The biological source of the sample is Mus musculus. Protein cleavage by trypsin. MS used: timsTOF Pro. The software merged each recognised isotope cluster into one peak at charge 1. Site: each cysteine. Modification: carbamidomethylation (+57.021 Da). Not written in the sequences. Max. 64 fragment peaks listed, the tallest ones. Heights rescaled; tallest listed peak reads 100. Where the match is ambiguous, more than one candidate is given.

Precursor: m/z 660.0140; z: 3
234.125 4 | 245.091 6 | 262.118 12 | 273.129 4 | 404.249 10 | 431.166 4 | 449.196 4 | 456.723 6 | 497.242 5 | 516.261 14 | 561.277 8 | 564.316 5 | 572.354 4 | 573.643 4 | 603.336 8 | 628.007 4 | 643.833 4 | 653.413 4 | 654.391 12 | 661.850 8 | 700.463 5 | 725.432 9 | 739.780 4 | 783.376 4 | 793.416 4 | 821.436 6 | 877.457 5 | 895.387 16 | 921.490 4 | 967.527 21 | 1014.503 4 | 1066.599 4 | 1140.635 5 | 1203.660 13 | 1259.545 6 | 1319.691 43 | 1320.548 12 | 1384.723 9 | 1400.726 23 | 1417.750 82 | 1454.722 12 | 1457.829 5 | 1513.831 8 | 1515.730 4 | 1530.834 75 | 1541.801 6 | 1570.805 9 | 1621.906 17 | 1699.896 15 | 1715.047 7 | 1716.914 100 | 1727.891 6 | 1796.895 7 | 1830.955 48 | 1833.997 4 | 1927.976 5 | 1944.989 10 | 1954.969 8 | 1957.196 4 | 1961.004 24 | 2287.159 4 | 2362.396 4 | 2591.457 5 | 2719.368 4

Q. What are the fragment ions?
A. 234.125 = a2; 245.091 = b2-NH3; 262.118 = b2; 404.249 = y4; 431.166 = b3-NH3; 456.723 = b7++; 561.277 = b4; 654.391 = y6; 725.432 = y7; 967.527 = y9; 1066.599 = y10; 1203.660 = y11; 1400.726 = y13-NH3; 1417.750 = y13; 1530.834 = y14; 1699.896 = y15-NH3; 1716.914 = y15; 1830.955 = y16

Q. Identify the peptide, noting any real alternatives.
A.
  FNWIVDHVNQALHSAVK (prob. 99%)

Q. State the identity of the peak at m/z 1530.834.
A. m/z 1530.834 is labelled y14, which refers to the last 14 residues (IVDHVNQALHSAVK), charge 1+.

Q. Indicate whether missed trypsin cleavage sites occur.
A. Count: 0.

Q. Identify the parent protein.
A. Unconventional myosin-Va (Myo5a, Q99104), residues 412 to 428.